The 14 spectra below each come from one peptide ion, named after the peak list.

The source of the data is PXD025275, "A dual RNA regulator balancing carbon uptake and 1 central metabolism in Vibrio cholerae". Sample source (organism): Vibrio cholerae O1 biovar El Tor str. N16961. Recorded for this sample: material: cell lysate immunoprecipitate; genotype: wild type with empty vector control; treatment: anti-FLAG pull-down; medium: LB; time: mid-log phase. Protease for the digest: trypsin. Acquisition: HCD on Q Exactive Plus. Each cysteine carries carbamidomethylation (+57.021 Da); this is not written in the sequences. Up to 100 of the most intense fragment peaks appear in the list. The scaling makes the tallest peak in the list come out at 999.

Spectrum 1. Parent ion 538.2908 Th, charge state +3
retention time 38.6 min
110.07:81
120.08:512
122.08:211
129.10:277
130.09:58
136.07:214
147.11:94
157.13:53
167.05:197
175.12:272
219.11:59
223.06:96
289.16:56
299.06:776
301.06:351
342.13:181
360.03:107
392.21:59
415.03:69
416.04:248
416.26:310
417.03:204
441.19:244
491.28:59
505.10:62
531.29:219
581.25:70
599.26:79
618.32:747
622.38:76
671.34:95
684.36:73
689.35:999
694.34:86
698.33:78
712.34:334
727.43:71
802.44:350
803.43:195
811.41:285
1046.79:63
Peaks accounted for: 175.12 (y1), 416.26 (y3), 531.29 (y4), 618.32 (y5), 689.35 (y6), 802.44 (y7), 712.34 (b7), 811.41 (b8), 671.34 (y6-H2O), 694.34 (b7-H2O), 684.36 (a7), 342.13 (internal PED), 441.19 (internal PEDV), 599.26 (internal PEDVSA)
Assignment: LPEDVSAVIASDLQR, very high
Backbone bonds with an ion: 7 of 14
Neutral mass: 1611.851 Da
Order taken from the database: L1-A7, L13-Q14

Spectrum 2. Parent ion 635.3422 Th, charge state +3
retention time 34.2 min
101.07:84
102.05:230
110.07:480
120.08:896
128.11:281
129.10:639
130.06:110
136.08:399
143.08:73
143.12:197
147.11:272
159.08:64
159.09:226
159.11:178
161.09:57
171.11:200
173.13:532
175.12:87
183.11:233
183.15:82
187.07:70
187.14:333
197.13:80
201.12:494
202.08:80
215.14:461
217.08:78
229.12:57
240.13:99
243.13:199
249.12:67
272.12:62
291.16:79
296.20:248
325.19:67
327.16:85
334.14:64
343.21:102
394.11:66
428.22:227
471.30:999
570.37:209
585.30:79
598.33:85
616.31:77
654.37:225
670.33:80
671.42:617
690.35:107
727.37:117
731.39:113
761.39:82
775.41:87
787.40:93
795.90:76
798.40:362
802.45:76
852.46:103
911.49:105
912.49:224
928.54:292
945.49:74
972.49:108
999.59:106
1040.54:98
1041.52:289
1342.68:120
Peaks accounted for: 147.11 (y1), 471.30 (y4), 570.37 (y5), 671.42 (y6), 928.54 (y9), 999.59 (y10), 731.39 (y14++), 795.90 (y15++), 201.12 (b2), 129.10 (y1-H2O), 787.40 (y15-NH3++), 183.11 (b2-H2O), 296.20 (b3-H2O), 173.13 (a2), 334.14 (internal GEF), 102.05 (immonium E), 120.08 (immonium F)
Assignment: VTLEGEFEAGSITVPARK, very high
Backbone bonds with an ion: 9 of 17
Neutral mass: 1903.005 Da
Order taken from the database: V1-T2, G5-E8, G10-I12, P15-R17

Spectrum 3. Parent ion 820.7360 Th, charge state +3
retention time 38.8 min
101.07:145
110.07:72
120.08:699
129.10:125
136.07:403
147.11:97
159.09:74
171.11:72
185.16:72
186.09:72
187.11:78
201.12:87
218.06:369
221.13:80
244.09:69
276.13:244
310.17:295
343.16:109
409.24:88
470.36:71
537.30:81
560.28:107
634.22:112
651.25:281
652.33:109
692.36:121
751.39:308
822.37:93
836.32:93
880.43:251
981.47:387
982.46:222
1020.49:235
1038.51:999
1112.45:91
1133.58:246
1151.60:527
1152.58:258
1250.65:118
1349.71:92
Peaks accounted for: 147.11 (y1), 310.17 (y2), 409.24 (y3), 537.30 (y4), 652.33 (y5), 751.39 (y6), 880.43 (y7), 981.47 (y8), 1038.51 (y9), 1151.60 (y10), 1250.65 (y11), 1349.71 (y12), 218.06 (b2), 651.25 (b6), 836.32 (b8), 129.10 (y1-H2O), 1020.49 (y9-H2O), 1133.58 (y10-H2O), 634.22 (b6-NH3), 171.11 (internal IG), 186.09 (internal NA), 244.09 (internal DQ), 276.13 (internal QF), 343.16 (internal VDQ), 101.07 (immonium Q), 120.08 (immonium F), 136.07 (immonium Y)
Assignment: GCFTNAGQFQVVIGTEVDQVYK, very high
Backbone bonds with an ion: 15 of 21
Neutral mass: 2459.186 Da
Order taken from the database: G1-C2, F3-A6, G7-Q8, F9-Q10

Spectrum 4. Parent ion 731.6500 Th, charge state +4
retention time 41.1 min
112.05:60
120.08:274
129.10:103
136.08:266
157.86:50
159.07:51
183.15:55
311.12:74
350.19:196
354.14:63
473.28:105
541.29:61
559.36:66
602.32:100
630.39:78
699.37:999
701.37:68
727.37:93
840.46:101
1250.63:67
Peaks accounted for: 473.28 (y4), 602.32 (y5), 699.37 (y6), 350.19 (y6++), 354.14 (b3), 727.37 (b6), 840.46 (b7), 159.07 (internal AS), 120.08 (immonium F)
Assignment: TDHILFIASGAFQVAKPSDLIPELQGR, high
Backbone bonds with an ion: 6 of 26
Neutral mass: 2922.571 Da
Order taken from the database: T1-H3, I4-F6, A8-I21, L24-R27

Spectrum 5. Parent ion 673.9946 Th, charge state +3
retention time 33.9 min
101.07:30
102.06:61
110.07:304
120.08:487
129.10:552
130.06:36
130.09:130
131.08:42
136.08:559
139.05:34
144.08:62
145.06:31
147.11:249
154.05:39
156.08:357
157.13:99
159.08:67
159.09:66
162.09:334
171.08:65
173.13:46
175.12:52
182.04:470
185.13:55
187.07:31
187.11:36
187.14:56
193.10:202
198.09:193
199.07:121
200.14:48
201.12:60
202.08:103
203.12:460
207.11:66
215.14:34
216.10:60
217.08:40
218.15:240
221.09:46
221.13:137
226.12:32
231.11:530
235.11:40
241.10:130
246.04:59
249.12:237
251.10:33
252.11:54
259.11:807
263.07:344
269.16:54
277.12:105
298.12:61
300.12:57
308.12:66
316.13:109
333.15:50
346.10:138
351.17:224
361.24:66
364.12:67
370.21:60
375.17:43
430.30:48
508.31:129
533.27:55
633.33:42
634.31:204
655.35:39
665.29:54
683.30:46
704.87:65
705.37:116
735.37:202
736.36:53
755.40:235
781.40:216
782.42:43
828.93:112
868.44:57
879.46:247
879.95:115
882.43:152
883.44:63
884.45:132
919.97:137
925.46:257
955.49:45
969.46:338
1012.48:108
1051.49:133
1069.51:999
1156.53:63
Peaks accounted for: 147.11 (y1), 218.15 (y2), 430.30 (y4), 704.87 (y13++), 755.40 (y14++), 828.93 (y15++), 879.46 (y16++), 263.07 (b2), 364.12 (b3), 129.10 (y1-H2O), 130.09 (y1-NH3), 200.14 (y2-H2O), 201.12 (y2-NH3), 199.07 (b2-CH4SO), 300.12 (b3-CH4SO), 346.10 (b3-H2O), 102.06 (immonium E), 120.08 (immonium F)
Assignment: DM[Oxidation]TFTTSESDGRFVLVAK, high
Backbone bonds with an ion: 7 of 17
Neutral mass: 2018.962 Da
Order taken from the database: D1-M2, T6-V14, L15-V16

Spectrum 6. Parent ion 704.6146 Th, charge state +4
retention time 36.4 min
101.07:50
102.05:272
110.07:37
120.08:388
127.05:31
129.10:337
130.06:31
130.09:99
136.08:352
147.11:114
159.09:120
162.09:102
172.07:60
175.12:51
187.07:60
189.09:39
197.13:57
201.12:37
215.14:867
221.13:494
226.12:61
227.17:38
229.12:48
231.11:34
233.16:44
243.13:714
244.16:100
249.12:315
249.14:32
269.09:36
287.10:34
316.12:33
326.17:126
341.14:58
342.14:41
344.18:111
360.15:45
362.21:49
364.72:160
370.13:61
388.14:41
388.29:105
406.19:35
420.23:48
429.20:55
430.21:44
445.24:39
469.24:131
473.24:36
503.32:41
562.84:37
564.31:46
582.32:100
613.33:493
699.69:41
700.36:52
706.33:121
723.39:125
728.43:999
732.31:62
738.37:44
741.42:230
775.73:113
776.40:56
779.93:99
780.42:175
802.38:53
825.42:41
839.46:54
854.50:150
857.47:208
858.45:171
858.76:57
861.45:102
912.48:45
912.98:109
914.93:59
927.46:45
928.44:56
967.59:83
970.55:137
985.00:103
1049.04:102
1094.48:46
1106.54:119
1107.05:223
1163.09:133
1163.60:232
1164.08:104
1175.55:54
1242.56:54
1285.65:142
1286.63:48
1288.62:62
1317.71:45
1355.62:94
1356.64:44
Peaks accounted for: 147.11 (y1), 388.29 (y3), 503.32 (y4), 728.43 (y6), 364.72 (y6++), 857.47 (y7), 970.55 (y8), 1285.65 (y11), 985.00 (y17++), 1049.04 (y18++), 699.69 (y18+++), 1106.54 (y19++), 1163.09 (y20++), 775.73 (y20+++), 858.45 (y22+++), 243.13 (b2), 344.18 (b3), 1288.62 (b11), 129.10 (y1-H2O), 130.09 (y1-NH3), 839.46 (y7-H2O), 420.23 (y7-H2O++), 326.17 (b3-H2O), 473.24 (b4-H2O), 914.93 (b16-NH3++), 215.14 (a2), 700.36 (p-NH3++++), 187.07 (internal GE), 201.12 (internal LD-CO), 221.13 (internal TF-CO), 226.12 (internal PQ), 229.12 (internal LD), 231.11 (internal TF-H2O), 249.12 (internal TF), 341.14 (internal PQD), 362.21 (internal TFL), 429.20 (internal ELGE), 469.24 (internal PQDK), 582.32 (internal PQDKL), 101.07 (immonium Q), 102.05 (immonium E), 120.08 (immonium F), 1163.60 (y20++ 13C)
Assignment: LETFLDQGERVELGEELEPQDKLK, very high
Backbone bonds with an ion: 14 of 23
Neutral mass: 2814.429 Da
Order taken from the database: L1-E2, G8-V11, E12-L13, G14-E16, P19-Q20, K22-L23

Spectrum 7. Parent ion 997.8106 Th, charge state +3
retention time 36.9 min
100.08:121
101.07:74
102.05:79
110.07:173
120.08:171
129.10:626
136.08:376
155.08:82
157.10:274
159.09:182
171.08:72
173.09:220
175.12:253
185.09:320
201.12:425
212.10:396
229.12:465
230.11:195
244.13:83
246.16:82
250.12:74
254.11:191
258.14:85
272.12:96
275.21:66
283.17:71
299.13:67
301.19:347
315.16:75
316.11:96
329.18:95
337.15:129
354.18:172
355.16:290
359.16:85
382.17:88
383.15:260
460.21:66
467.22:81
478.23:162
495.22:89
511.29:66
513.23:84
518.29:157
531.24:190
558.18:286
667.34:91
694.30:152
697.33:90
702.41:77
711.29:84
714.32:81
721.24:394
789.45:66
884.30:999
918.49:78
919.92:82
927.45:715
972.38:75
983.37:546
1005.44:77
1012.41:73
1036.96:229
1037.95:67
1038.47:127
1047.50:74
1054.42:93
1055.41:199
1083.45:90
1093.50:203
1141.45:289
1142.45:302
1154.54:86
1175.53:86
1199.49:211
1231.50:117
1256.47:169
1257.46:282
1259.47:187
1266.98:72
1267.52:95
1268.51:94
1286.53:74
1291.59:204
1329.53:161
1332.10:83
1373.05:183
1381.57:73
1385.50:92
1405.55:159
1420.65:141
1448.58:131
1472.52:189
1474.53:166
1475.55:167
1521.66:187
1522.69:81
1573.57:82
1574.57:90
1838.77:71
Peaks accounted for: 275.21 (y2), 518.29 (y4), 702.41 (y6), 789.45 (y7), 918.49 (y8), 1291.59 (y11), 1420.65 (y12), 1521.66 (y13), 919.92 (y16++), 1036.96 (y18++), 1093.50 (y19++), 173.09 (b2), 230.11 (b3), 329.18 (b4), 129.10 (y1-H2O), 155.08 (b2-H2O), 212.10 (b3-H2O), 511.29 (b6-H2O), 301.19 (a4), 102.05 (immonium E), 136.08 (immonium Y)
Assignment: ATGVSLNYIAYGM[Oxidation]LTEDEEESALNEKK, very high
Backbone bonds with an ion: 14 of 26
Neutral mass: 2990.410 Da
Order taken from the database: A1-T2, S5-Y8, A10-Y11, G12-L14, D17-E19, A22-L23, N24-E25

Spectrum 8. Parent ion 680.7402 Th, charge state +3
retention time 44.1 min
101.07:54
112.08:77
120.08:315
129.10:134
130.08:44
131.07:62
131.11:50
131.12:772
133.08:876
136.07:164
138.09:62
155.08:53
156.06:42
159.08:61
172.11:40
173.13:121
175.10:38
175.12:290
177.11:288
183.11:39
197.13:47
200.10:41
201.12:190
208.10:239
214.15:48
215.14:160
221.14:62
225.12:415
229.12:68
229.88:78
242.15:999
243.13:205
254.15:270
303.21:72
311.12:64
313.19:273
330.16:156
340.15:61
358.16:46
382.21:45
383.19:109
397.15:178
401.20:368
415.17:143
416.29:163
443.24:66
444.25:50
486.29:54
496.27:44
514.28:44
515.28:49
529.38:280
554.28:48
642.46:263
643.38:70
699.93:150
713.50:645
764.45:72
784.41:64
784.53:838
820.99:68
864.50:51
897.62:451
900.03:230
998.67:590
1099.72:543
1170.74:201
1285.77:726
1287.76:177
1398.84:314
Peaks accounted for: 175.12 (y1), 303.21 (y2), 416.29 (y3), 529.38 (y4), 642.46 (y5), 713.50 (y6), 784.53 (y7), 897.62 (y8), 998.67 (y9), 1099.72 (y10), 1170.74 (y11), 1285.77 (y12), 643.38 (y12++), 1398.84 (y13), 699.93 (y13++), 764.45 (y14++), 820.99 (y15++), 864.50 (y16++), 900.03 (y17++), 242.15 (b2), 313.19 (b3), 225.12 (b2-NH3), 382.21 (b4-H2O), 383.19 (b4-NH3), 496.27 (b5-NH3), 214.15 (a2), 159.08 (internal AS), 172.11 (internal QA-CO), 173.13 (internal SL-CO), 183.11 (internal SL-H2O), 197.13 (internal TL-H2O), 200.10 (internal QA), 201.12 (internal SL), 215.14 (internal TL), 229.12 (internal ID), 243.13 (internal LE), 330.16 (internal SLE), 340.15 (internal EID-H2O), 358.16 (internal EID), 401.20 (internal ASLE), 443.24 (internal SLEI), 101.07 (immonium Q)
Assignment: LQASLEIDATTLAAILLKR, very high
Backbone bonds with an ion: 17 of 18
Neutral mass: 2039.199 Da
Order taken from the database: L1-Q2

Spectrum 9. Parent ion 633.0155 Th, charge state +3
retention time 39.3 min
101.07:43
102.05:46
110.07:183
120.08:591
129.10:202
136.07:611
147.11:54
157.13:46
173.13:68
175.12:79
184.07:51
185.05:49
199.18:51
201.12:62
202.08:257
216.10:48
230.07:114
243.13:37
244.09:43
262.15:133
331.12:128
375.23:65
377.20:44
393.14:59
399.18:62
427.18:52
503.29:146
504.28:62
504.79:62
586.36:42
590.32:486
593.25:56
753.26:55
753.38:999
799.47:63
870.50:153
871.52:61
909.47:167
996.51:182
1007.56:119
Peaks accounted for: 175.12 (y1), 586.36 (y5), 799.47 (y7), 870.50 (y8), 1007.56 (y9), 504.28 (y9++), 202.08 (b2), 331.12 (b3), 184.07 (b2-H2O), 185.05 (b2-NH3), 427.18 (b4-NH3), 216.10 (internal NE-CO), 243.13 (internal EL), 244.09 (internal NE), 101.07 (immonium Q), 102.05 (immonium E), 110.07 (immonium H), 136.07 (immonium Y), 504.79 (y9++ 13C)
Assignment: SNELIYGIHAVNAVLQR, high
Backbone bonds with an ion: 7 of 16
Neutral mass: 1896.025 Da
Order taken from the database: S1-N2, L4-I8, V11-N12, A13-Q16

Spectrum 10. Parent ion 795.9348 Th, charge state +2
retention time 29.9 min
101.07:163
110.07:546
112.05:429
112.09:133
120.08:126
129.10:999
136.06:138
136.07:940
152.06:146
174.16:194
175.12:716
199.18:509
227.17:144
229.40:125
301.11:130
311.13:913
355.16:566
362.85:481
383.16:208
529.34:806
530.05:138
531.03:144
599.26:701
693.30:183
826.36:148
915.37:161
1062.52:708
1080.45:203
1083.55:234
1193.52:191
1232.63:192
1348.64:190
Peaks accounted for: 175.12 (y1), 529.34 (y5), 227.17 (b2), 1062.52 (b9), 1232.63 (b11), 1083.55 (y10-NH3), 199.18 (a2), 301.11 (internal GEN), 112.09 (immonium R-NH3), 136.07 (immonium Y)
Assignment: LITYGENRDVAIAR, high
Backbone bonds with an ion: 4 of 13
Neutral mass: 1589.855 Da
Order taken from the database: T3-D9, V10-A11, I12-A13

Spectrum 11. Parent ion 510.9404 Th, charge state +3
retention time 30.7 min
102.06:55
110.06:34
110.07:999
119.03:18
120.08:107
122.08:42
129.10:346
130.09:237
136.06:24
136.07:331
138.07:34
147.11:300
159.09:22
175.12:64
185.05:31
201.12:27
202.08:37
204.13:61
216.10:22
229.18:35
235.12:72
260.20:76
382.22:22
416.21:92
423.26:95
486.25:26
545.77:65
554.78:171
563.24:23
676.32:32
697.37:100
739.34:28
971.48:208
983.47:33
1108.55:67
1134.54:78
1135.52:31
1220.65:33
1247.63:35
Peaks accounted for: 147.11 (y1), 260.20 (y2), 423.26 (y3), 697.37 (y11++), 235.12 (b2), 1108.55 (b9), 554.78 (b9++), 129.10 (y1-H2O), 130.09 (y1-NH3), 545.77 (b9-H2O++), 382.22 (internal PQR), 110.07 (immonium H), 136.07 (immonium Y)
Assignment: HPQRPYTLDYLK, high
Backbone bonds with an ion: 5 of 11
Neutral mass: 1529.799 Da
Order taken from the database: Q3-D9

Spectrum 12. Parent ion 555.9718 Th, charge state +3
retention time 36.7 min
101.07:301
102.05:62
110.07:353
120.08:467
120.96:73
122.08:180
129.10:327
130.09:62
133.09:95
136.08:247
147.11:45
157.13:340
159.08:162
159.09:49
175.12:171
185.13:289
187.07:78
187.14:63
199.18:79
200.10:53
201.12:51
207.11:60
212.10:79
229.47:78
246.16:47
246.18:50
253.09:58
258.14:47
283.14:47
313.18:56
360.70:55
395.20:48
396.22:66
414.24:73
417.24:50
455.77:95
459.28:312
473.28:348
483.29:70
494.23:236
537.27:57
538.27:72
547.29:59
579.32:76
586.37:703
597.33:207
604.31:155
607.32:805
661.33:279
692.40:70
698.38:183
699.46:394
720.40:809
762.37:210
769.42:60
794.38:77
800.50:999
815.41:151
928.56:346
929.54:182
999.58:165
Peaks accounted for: 147.11 (y1), 246.18 (y2), 547.29 (y5), 604.31 (y6), 661.33 (y7), 762.37 (y8), 253.09 (b2), 212.10 (b4++), 494.23 (b5), 607.32 (b6), 720.40 (b7), 360.70 (b7++), 417.24 (b8++), 129.10 (y1-H2O), 130.09 (y1-NH3), 483.29 (y5-CH4SO), 597.33 (y7-CH4SO), 698.38 (y8-CH4SO), 769.42 (y9-CH4SO), 815.41 (y9-H2O), 579.32 (a6), 692.40 (a7), 110.07 (immonium H)
Assignment: HDGIALILATGGPGM[Oxidation]VK, very high
Backbone bonds with an ion: 12 of 16
Neutral mass: 1664.894 Da
Order taken from the database: H1-D2, G3-I4, P13-M15

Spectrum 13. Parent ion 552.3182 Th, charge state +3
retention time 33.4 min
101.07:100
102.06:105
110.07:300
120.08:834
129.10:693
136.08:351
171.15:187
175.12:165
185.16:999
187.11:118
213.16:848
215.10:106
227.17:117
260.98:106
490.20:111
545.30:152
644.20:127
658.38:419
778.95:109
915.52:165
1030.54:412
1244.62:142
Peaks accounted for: 175.12 (y1), 545.30 (y4), 658.38 (y5), 915.52 (y7), 1030.54 (y8), 1244.62 (y10), 213.16 (b2), 185.16 (a2), 187.11 (internal VD-CO), 215.10 (internal VD), 101.07 (immonium Q), 102.06 (immonium E)
Assignment: VLVVDVDEKIQIER, very high
Backbone bonds with an ion: 7 of 13
Neutral mass: 1653.933 Da
Order taken from the database: V1-L2, D5-V6, E8-K9, Q11-E13

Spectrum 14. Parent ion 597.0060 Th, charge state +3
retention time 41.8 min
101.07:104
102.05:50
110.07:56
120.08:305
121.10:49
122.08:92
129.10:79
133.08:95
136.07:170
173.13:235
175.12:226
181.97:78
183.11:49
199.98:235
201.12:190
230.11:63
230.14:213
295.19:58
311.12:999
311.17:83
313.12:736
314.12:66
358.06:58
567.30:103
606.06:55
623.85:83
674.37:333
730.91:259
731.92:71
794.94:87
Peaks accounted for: 175.12 (y1), 567.30 (y10++), 623.85 (y11++), 674.37 (y12++), 730.91 (y13++), 794.94 (y14++), 201.12 (b2), 183.11 (b2-H2O), 311.17 (b3-H2O), 173.13 (a2), 101.07 (immonium Q), 102.05 (immonium E)
Assignment: VTQLTLSSMLAEAIRR, high
Backbone bonds with an ion: 6 of 15
Neutral mass: 1787.996 Da
Order taken from the database: V1-T2, S7-R15